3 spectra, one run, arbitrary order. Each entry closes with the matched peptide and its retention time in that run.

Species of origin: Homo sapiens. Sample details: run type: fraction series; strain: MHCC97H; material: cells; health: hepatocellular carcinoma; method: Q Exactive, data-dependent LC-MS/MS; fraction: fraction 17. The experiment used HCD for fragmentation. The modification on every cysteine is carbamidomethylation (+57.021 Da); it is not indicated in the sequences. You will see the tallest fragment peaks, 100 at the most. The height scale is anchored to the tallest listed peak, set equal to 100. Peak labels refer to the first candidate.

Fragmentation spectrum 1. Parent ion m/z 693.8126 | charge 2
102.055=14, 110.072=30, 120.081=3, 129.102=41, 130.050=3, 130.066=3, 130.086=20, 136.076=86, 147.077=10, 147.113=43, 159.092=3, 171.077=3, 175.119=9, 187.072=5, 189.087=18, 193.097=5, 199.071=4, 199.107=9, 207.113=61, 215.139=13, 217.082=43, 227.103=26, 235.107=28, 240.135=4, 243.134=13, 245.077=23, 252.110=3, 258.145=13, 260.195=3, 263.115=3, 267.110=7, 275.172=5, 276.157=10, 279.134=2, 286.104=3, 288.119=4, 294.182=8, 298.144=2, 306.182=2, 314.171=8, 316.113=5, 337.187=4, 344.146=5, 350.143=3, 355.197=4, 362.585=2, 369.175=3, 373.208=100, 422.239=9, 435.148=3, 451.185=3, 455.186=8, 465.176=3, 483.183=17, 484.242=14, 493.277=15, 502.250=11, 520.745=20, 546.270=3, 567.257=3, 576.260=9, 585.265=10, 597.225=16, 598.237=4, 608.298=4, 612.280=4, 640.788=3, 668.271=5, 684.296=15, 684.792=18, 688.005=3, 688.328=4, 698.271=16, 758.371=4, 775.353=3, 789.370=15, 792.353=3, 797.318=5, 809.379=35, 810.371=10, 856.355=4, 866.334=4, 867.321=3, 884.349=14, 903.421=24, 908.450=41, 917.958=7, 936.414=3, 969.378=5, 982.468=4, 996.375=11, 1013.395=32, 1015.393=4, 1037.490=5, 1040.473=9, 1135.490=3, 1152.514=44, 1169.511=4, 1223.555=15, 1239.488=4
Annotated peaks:
147.113: y1 +K
294.182: y2 +F
422.239: y4 +GA
493.277: y5 +A
608.298: y6 +D
809.379: y8 +NS
908.450: y9 +V
1037.490: y10 +E
1152.514: y11 +N[Deamidated]
1223.555: y12 +A
612.280: y12(2+)
235.107: b2 +YA
129.102: y1-H2O
130.086: y1-NH3
792.353: y8-NH3
1135.490: y11-NH3
207.113: a2
316.113: int(AN[Deamidated]E)
344.146: int(N[Deamidated]EV)
102.055: immonium E
120.081: immonium F
136.076: immonium Y
Sequence: YAN[Deamidated]EVNSDAGAFK
Chance of being right: 99%
Lower-ranked matches: n/a
tR = 20.8 min

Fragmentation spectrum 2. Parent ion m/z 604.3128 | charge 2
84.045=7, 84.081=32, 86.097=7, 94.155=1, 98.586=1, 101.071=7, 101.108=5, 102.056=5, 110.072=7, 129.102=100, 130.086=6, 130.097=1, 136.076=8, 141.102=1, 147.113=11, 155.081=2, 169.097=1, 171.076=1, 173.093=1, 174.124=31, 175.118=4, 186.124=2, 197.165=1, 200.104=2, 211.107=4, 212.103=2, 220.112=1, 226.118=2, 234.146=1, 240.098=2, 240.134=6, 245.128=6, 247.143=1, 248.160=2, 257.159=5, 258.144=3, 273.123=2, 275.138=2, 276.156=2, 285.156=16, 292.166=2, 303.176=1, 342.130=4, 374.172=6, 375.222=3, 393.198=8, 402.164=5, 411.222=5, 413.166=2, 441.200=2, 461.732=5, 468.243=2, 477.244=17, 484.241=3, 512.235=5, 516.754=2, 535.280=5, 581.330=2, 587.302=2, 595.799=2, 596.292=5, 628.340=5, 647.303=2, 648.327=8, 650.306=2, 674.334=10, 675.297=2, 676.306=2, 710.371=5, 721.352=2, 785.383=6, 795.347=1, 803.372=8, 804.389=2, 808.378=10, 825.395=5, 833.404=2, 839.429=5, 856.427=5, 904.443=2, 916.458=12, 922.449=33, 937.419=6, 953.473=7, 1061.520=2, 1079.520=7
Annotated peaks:
147.113: y1 +K
276.156: y2 +E
375.222: y3 +V
587.302: y5 +PD
674.334: y6 +S
803.372: y7 +E
916.458: y8 +I
1079.520: y9 +Y
292.166: b2 +KY
833.404: b7
1061.520: b9 +VE
129.102: y1-H2O
130.086: y1-NH3
258.144: y2-H2O
275.138: b2-NH3
101.108: a1
595.799: p-NH3(2+)
441.200: int(PDVE)
84.045: immonium E-H2O
84.081: immonium K-NH3
86.097: immonium L/I
102.056: immonium E
136.076: immonium Y
Sequence: KYIESPDVEK
Chance of being right: 99%
Lower-ranked matches: n/a
tR = 15.3 min

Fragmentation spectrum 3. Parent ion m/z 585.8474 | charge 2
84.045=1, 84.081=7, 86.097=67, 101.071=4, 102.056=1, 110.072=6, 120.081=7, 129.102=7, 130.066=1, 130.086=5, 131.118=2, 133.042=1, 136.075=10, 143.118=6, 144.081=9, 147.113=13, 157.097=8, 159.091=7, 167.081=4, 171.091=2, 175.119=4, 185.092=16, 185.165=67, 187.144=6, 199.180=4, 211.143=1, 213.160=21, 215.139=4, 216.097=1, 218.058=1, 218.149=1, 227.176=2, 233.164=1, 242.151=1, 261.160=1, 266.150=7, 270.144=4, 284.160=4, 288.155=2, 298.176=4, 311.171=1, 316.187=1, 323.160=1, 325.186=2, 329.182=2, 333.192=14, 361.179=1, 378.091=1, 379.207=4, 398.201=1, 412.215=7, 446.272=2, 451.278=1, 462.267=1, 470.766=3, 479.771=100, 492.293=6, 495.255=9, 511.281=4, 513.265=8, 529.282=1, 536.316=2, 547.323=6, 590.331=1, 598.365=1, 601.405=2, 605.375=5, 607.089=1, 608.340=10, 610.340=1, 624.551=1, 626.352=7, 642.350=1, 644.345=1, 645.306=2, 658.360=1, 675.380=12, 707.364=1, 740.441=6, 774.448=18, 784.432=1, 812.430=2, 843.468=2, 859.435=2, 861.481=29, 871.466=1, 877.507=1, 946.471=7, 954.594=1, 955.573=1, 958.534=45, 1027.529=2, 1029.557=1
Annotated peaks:
147.113: y1 +K
333.192: y2 +W
446.272: y3 +I
547.323: y4 +T
675.380: y5 +Q
774.448: y6 +V
861.481: y7 +S
958.534: y8 +P
479.771: y8(2+)
536.316: y9(2+) +L
213.160: b2 +VL
129.102: y1-H2O
130.086: y1-NH3
658.360: y5-NH3
843.468: y7-H2O
470.766: y8-H2O(2+)
185.165: a2
157.097: int(PS-CO)
167.081: int(PS-H2O)
185.092: int(PS)
187.144: int(TI-CO)
211.143: int(LP)
215.139: int(TI)
266.150: int(PSV-H2O)
284.160: int(PSV)
298.176: int(LPS)
311.171: int(VQT-H2O)
329.182: int(VQT)
412.215: int(PSVQ)
513.265: int(PSVQT)
626.352: int(PSVQTI)
84.045: immonium Q-NH3
84.081: immonium K-NH3
86.097: immonium L/I
101.071: immonium Q
159.091: immonium W
Sequence: VLPSVQTIWK
Chance of being right: 99%
Lower-ranked matches: n/a
tR = 36.3 min